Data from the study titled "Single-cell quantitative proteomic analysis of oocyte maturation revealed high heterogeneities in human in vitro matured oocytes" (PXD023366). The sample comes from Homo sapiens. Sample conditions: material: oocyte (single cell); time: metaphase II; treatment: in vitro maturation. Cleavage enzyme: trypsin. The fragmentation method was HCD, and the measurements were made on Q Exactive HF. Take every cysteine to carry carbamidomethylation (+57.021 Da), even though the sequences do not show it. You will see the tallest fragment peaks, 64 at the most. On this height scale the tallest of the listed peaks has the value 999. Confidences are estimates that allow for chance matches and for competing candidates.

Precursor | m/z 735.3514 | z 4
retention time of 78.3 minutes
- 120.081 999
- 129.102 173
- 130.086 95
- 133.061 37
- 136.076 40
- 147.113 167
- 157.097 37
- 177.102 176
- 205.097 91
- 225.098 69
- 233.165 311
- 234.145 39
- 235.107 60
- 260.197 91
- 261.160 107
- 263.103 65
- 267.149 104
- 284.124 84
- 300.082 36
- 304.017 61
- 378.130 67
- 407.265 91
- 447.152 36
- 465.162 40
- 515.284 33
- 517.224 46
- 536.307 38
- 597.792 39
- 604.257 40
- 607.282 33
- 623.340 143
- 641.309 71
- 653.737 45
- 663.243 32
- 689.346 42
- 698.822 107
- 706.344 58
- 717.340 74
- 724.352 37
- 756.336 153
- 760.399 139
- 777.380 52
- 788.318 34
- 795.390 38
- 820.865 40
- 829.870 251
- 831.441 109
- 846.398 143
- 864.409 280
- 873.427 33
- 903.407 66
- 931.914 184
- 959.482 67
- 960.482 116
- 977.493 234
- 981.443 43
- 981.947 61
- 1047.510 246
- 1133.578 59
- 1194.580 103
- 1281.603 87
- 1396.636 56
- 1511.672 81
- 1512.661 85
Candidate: FISDKDASIVGFFDDSFSEAHSEFLK (99%)
Chemical formula: C135H192N30O44; Theoretical neutral mass: 2937.3709 Da; Share of listed intensity explained: 84%; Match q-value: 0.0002; Protein's organism: Homo sapiens
Assignments:
  120.081 imm F
  233.165 a2
  864.409 b8
  829.870 y14^2
  1047.510 y9
  977.493 b9
  931.914 y16^2
  177.102 int. GF-28
  129.102 y1-18
  147.113 y1
  756.336 y13^2
  846.398 b8-18
  623.340 y5
  760.399 y6
  960.482 y8
  831.441 y7
  261.160 b2
  698.822 y12^2
  1194.580 y10
  130.086 y1-17
  205.097 int. GF
  260.197 y2
  407.265 y3
  1281.603 y11
  1511.672 y13
  641.309 y11^2
  225.098 int. HS
  378.130 int. FDD
  959.482 b9-18
  903.407 y15^2
  263.103 int. FD
  981.947 y17^2+i
  235.107 int. SF
  1133.578 b11
  706.344 b6
  1396.636 y12
  777.380 b7
  981.443 y17^2
  465.162 int. FDDS
  597.792 y10^2
  536.307 y4
  157.097 int. VG